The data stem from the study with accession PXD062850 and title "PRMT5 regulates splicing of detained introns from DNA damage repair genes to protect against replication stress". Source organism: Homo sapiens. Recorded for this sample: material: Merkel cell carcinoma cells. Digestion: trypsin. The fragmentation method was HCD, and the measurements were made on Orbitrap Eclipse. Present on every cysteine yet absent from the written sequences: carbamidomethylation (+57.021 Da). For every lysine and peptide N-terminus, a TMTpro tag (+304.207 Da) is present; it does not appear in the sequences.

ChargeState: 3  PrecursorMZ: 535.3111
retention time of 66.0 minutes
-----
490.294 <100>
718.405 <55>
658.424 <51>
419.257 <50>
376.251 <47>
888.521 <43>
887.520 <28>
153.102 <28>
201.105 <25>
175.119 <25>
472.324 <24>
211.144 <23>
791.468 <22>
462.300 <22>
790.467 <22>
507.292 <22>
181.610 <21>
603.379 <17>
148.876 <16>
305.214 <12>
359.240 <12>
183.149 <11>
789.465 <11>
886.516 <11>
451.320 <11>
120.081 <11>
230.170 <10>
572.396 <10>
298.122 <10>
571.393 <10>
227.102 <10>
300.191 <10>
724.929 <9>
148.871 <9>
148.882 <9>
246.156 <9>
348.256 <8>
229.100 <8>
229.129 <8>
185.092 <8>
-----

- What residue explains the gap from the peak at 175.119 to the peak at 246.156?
  The step is 71.037; alanine (A) has residue mass 71.037 and matches it.

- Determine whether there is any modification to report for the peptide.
  No, none.

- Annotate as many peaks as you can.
  y1 175.119
PM-CO internal 201.105
PM internal 229.100
y2-NH3 229.129
y2 246.156
SVL internal 300.191
tag ion 305.214
y3 359.240
b1 419.257
a2 462.300
y4 472.324
b2 490.294
y5 571.393
b3 603.379
y6 658.424
b4 718.405
y7 789.465
y8 886.516

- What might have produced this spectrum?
  NALDPMSVLLAR
Confidence in the match: confident, 99%

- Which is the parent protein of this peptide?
  Lysosomal Pro-X carboxypeptidase (PRCP, P42785), residues 463 to 474.

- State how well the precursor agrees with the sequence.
  Referenced to the computed m/z of 535.3102, the error is +1.7 ppm.

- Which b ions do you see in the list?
  b1, b2, b3 and b4.

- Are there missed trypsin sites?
  No missed cleavages.